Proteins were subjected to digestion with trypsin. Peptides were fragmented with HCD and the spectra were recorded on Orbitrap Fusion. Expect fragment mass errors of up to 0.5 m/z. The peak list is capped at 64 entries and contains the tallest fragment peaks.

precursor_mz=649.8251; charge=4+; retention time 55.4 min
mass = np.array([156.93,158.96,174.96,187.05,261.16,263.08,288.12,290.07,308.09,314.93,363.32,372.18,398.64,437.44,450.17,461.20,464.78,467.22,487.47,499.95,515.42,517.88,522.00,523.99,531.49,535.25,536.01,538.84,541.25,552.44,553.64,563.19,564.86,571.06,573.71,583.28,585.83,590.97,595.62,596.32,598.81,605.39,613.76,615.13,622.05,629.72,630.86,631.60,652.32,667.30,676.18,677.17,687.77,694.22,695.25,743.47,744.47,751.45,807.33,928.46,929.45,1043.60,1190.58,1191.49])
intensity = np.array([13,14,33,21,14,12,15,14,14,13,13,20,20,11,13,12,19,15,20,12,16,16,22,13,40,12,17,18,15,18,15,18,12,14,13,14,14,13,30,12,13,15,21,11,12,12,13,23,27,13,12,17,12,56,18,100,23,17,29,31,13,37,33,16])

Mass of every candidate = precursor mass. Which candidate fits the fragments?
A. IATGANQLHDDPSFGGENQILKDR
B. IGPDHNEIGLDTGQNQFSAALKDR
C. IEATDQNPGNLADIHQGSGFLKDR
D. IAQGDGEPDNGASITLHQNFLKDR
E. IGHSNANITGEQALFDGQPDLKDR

The peptide is IGHSNANITGEQALFDGQPDLKDR (E).

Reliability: 99%
Fragment matches: 743.47 (y6); 694.22 (b7); 531.49 (y4); 1043.60 (y9); 1190.58 (y10); 174.96 (y1); 928.46 (y8); 595.62 (y10²⁺); 807.33 (b8); 652.32 (y11²⁺); 744.47 (y6 iso1); 372.18 (y6²⁺); 464.78 (y8²⁺); 695.25 (b7 iso1); 563.19 (b6-NH3); 1191.49 (y10 iso1); 290.07 (y2); 308.09 (b3); 929.45 (y8 iso1); 687.77 (y12²⁺)